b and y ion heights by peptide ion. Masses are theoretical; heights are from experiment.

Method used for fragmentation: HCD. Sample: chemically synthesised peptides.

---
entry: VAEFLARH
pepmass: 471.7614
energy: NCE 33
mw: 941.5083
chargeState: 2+
mz_array: [156.0768, 171.1128, 300.1554, 312.1779, 322.1874, 383.2150, 386.7086, 422.2272, 496.2990, 643.3674, 772.4100, 843.4471]
intensity_array: [100.00, 52.98, 17.00, 6.00, 8.00, 37.99, 7.00, 14.00, 39.99, 58.98, 64.99, 43.99]
assignment: ["y1", "b2", "b3", "y2", "y5²⁺", "y3", "y6²⁺", "y7²⁺", "y4", "y5", "y6", "y7"]

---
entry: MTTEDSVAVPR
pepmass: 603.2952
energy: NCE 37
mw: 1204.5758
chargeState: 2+
mz_array: [175.1190, 233.0954, 272.1717, 371.2401, 442.2773, 541.3456, 628.3777, 743.4046, 872.4472, 973.4949, 1074.5426]
intensity_array: [21.00, 18.01, 64.99, 21.00, 56.98, 31.01, 93.99, 100.00, 60.99, 97.02, 34.01]
assignment: ["y1", "b2", "y2", "y3", "y4", "y5", "y6", "y7", "y8", "y9", "y10"]

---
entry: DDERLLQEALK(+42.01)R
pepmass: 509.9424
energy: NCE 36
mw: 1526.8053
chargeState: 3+
mz_array: [175.1190, 229.6579, 231.0612, 258.6061, 265.1765, 315.1481, 345.2245, 360.1038, 371.6901, 435.7194, 458.3085, 500.2407, 516.2049, 529.3456, 584.8617, 629.2889, 649.3830, 658.3882, 706.8964, 742.3730, 786.4468, 870.4316, 899.5309, 999.4742, 1070.5112]
intensity_array: [36.01, 6.00, 13.00, 6.00, 5.00, 2.00, 41.99, 2.00, 2.00, 2.00, 73.00, 2.00, 58.01, 100.00, 11.00, 62.99, 33.01, 97.02, 7.00, 60.99, 32.01, 24.00, 4.00, 11.00, 3.00]
assignment: ["y1", "y3²⁺", "b2", "b4²⁺", "y4²⁺", "b5²⁺", "y2", "b3", "b6²⁺", "b7²⁺", "y3", "b8²⁺", "b4", "y4", "y9²⁺", "b5", "y10²⁺", "y5", "y11²⁺", "b6", "y6", "b7", "y7", "b8", "b9"]

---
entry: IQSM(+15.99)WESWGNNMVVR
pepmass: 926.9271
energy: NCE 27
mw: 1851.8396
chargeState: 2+
mz_array: [175.1190, 242.1499, 274.1874, 329.1819, 373.2558, 476.2173, 789.4036, 791.3392, 806.3558, 975.4829, 1062.5149, 1191.5575, 1377.6368, 1611.7042]
intensity_array: [41.67, 66.65, 25.00, 33.33, 25.00, 16.66, 83.35, 16.66, 25.00, 41.67, 100.00, 41.67, 25.00, 33.33]
assignment: ["y1", "b2", "y2", "b3", "y3", "b4", "y7", "b6", "y13²⁺", "y8", "y9", "y10", "y11", "y13"]

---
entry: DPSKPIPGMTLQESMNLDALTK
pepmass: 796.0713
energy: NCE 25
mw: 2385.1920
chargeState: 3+
mz_array: [147.1128, 248.1605, 300.1190, 361.2445, 428.2140, 432.2816, 462.2364, 512.7603, 547.3086, 569.3022, 625.3083, 633.3315, 638.3508, 660.3926, 697.8528, 732.3741, 741.3689, 774.4356, 792.4250, 797.8944, 806.8891, 863.9106, 874.9315, 905.4761, 920.4526, 923.4655, 992.5081, 1013.4846, 1024.5132, 1121.5507, 1137.5973, 1249.6093, 1265.6559, 1362.6934, 1463.7410]
intensity_array: [13.00, 24.00, 8.00, 10.00, 18.99, 18.99, 17.00, 32.01, 21.00, 7.00, 17.00, 28.00, 70.02, 18.01, 32.01, 9.00, 15.00, 54.98, 9.00, 5.00, 7.00, 6.00, 33.01, 37.01, 7.00, 31.01, 100.00, 7.00, 52.00, 98.00, 28.00, 48.00, 10.00, 12.00, 6.00]
assignment: ["y1", "y2", "b3", "y3", "b4", "y4", "b9²⁺", "b10²⁺", "y5", "b11²⁺", "y11²⁺", "b12²⁺", "b6", "y6", "b13²⁺", "y13²⁺", "b14²⁺", "y7", "b8", "y14²⁺", "b15²⁺", "b16²⁺", "y16²⁺", "y8", "b17²⁺", "b9", "y9", "b19²⁺", "b10", "y10", "b11", "y11", "b12", "y12", "y13"]

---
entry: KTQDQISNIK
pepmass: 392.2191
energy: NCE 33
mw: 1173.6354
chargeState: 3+
mz_array: [147.1128, 230.1499, 260.1969, 358.2085, 374.2398, 409.2243, 461.2718, 473.2354, 574.3559, 601.2940]
intensity_array: [26.00, 10.00, 23.00, 11.00, 11.00, 1.00, 100.00, 21.00, 21.00, 10.00]
assignment: ["y1", "b2", "y2", "b3", "y3", "y7²⁺", "y4", "b4", "y5", "b5"]

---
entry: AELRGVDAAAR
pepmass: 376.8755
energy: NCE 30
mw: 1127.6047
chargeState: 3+
mz_array: [175.1190, 201.0870, 246.1561, 252.1323, 317.1932, 388.2303, 408.2278, 464.7698, 503.2572, 527.2936, 529.2911, 626.3621, 659.3471, 741.3890]
intensity_array: [15.00, 13.00, 12.00, 3.00, 22.00, 33.01, 9.00, 100.00, 20.00, 4.00, 43.99, 4.00, 10.00, 10.00]
assignment: ["y1", "b2", "y2", "y5²⁺", "y3", "y4", "y8²⁺", "y9²⁺", "y5", "b5", "y10²⁺", "b6", "y7", "b7"]

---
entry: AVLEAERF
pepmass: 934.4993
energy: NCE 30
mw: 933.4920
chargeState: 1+
mz_array: [171.1128, 284.1969, 322.1874, 413.2395, 484.2766, 522.2671, 613.3192, 769.4203]
intensity_array: [30.00, 42.99, 95.02, 46.00, 26.00, 100.00, 73.00, 75.98]
assignment: ["b2", "b3", "y2", "b4", "b5", "y4", "b6", "b7"]

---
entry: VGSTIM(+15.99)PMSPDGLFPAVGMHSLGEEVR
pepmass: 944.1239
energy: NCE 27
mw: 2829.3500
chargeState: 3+
mz_array: [157.0972, 175.1190, 244.1292, 274.1874, 345.1768, 403.2299, 458.2609, 463.7382, 557.7691, 589.2940, 605.2963, 607.3033, 691.3483, 702.3781, 764.8824, 789.4101, 833.3896, 849.9352, 907.4487, 920.4216, 926.4690, 955.9751, 999.4911, 1021.4808, 1057.5095, 1064.9968, 1113.5377, 1114.5310, 1121.5389, 1187.0554, 1189.5228, 1213.5994, 1243.5974, 1284.6365, 1294.1213, 1302.6068, 1381.6892, 1449.6753, 1528.7577, 1698.8632]
intensity_array: [2.38, 4.76, 2.38, 5.95, 3.57, 1.19, 8.33, 2.38, 3.57, 7.14, 14.28, 5.95, 21.42, 5.95, 9.52, 7.14, 3.57, 7.14, 3.57, 4.76, 9.52, 32.15, 17.86, 1.19, 3.57, 4.76, 100.00, 85.69, 11.90, 27.39, 2.38, 3.57, 3.57, 3.57, 2.38, 4.76, 27.39, 2.38, 4.76, 2.38]
assignment: ["b2", "y1", "b3", "y2", "b4", "y3", "b5", "y8²⁺", "y10²⁺", "y5", "b6", "y11²⁺", "y13²⁺", "y6", "y14²⁺", "y7", "b8", "y16²⁺", "y17²⁺", "b9", "y8", "y18²⁺", "y19²⁺", "b20²⁺", "y9", "b21²⁺", "y21²⁺", "y10", "b22²⁺", "y22²⁺", "b12", "y11", "y23²⁺", "y12", "y24²⁺", "b13", "y13", "b14", "y14", "y16"]

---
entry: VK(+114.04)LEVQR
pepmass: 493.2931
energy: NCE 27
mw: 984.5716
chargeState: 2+
mz_array: [175.1190, 303.1775, 342.2136, 402.2459, 443.7589, 455.2976, 531.2885, 584.3402, 644.3726, 683.4086, 811.4672, 886.5105]
intensity_array: [6.00, 6.00, 14.00, 11.00, 38.99, 5.00, 25.00, 3.00, 100.00, 2.00, 1.00, 10.00]
assignment: ["y1", "y2", "b2", "y3", "y6²⁺", "b3", "y4", "b4", "y5", "b5", "b6", "y6"]